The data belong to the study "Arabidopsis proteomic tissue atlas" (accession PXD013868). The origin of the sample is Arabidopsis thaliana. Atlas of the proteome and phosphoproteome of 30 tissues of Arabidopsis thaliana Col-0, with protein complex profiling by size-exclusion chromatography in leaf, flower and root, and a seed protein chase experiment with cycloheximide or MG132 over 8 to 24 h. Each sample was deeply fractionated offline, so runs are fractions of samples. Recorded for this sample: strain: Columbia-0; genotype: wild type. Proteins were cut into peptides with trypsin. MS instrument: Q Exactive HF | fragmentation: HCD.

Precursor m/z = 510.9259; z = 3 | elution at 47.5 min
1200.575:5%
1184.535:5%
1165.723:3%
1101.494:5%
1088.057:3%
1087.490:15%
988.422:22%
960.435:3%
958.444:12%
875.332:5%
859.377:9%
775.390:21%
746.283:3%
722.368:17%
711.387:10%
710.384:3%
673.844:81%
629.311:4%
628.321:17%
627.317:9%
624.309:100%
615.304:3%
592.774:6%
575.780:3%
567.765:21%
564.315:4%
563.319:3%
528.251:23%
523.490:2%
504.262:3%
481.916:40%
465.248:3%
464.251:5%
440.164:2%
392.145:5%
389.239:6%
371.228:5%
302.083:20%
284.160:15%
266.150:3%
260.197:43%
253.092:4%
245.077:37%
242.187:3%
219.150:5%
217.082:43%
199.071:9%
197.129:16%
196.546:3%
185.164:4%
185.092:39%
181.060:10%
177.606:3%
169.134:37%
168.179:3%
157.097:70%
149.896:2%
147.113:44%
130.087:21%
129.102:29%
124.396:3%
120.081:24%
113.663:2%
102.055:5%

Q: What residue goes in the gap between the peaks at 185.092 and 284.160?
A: Delta = 99.068; match: valine (V) (residue mass 99.068).

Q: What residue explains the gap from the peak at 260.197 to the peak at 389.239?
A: A gap of 129.042 fits glutamate (E), residue mass 129.043.

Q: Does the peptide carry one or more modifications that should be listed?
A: None.

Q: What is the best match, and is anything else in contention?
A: SPVLDRTEEDELK
Confidence in the match: 0.99

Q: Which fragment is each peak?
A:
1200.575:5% [unassigned]
1184.535:5% [unassigned]
1165.723:3% [unassigned]
1101.494:5% [unassigned]
1088.057:3% [unassigned]
1087.490:15% [unassigned]
988.422:22% [unassigned]
960.435:3% [unassigned]
958.444:12% [unassigned]
875.332:5% [unassigned]
859.377:9% [unassigned]
775.390:21% [unassigned]
746.283:3% [unassigned]
722.368:17% [y12²⁺]
711.387:10% [unassigned]
710.384:3% [unassigned]
673.844:81% [y11²⁺]
629.311:4% [unassigned]
628.321:17% [unassigned]
627.317:9% [unassigned]
624.309:100% [y10²⁺]
615.304:3% [y5-H2O]
592.774:6% [unassigned]
575.780:3% [unassigned]
567.765:21% [y9²⁺]
564.315:4% [unassigned]
563.319:3% [unassigned]
528.251:23% [unassigned]
523.490:2% [unassigned]
504.262:3% [y4]
481.916:40% [y12³⁺]
465.248:3% [unassigned]
464.251:5% [unassigned]
440.164:2% [unassigned]
392.145:5% [unassigned]
389.239:6% [y3]
371.228:5% [y3-H2O]
302.083:20% [unassigned]
284.160:15% [b3]
266.150:3% [b3-H2O]
260.197:43% [y2]
253.092:4% [unassigned]
245.077:37% [internal ED]
242.187:3% [y2-H2O]
219.150:5% [unassigned]
217.082:43% [internal ED-CO]
199.071:9% [unassigned]
197.129:16% [internal PV]
196.546:3% [unassigned]
185.164:4% [unassigned]
185.092:39% [b2]
181.060:10% [unassigned]
177.606:3% [unassigned]
169.134:37% [internal PV-CO]
168.179:3% [unassigned]
157.097:70% [a2]
149.896:2% [unassigned]
147.113:44% [y1]
130.087:21% [y1-NH3]
129.102:29% [y1-H2O]
124.396:3% [unassigned]
120.081:24% [unassigned]
113.663:2% [unassigned]
102.055:5% [imm(E)]